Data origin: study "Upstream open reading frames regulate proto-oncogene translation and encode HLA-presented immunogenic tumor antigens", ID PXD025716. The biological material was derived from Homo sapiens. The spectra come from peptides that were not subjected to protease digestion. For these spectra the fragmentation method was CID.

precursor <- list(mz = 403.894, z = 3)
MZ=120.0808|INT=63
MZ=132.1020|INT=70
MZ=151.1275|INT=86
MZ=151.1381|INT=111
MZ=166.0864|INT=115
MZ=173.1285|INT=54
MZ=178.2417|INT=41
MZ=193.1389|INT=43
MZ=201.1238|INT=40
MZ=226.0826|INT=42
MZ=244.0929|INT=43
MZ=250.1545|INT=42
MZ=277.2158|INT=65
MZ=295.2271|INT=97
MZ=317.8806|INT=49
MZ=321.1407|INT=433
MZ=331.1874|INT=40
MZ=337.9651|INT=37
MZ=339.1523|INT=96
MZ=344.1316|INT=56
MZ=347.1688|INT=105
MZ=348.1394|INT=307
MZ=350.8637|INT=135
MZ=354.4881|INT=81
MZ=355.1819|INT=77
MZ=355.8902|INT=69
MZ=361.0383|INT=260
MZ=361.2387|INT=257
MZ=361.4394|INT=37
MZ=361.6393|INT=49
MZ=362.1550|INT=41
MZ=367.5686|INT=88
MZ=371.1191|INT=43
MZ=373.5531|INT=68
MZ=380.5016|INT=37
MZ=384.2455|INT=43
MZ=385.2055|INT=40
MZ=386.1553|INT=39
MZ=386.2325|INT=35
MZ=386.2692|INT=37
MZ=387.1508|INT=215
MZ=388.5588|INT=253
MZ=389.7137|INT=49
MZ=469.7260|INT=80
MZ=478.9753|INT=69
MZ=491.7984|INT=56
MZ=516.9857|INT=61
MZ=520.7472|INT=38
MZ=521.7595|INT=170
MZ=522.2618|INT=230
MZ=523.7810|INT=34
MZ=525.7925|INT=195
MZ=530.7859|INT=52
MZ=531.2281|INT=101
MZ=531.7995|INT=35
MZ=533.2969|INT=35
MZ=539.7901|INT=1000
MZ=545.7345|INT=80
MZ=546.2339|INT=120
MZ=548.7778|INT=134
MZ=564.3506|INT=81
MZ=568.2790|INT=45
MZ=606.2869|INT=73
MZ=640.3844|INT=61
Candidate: FLHLKEFYL
How sure: 55%
Alternatives: none in contention
Peaks accounted for: [(539.7901, "b8^2"), (132.1020, "y1"), (120.0808, "immonium F"), (530.7859, "b8-18^2"), (531.7995, "y8^2")]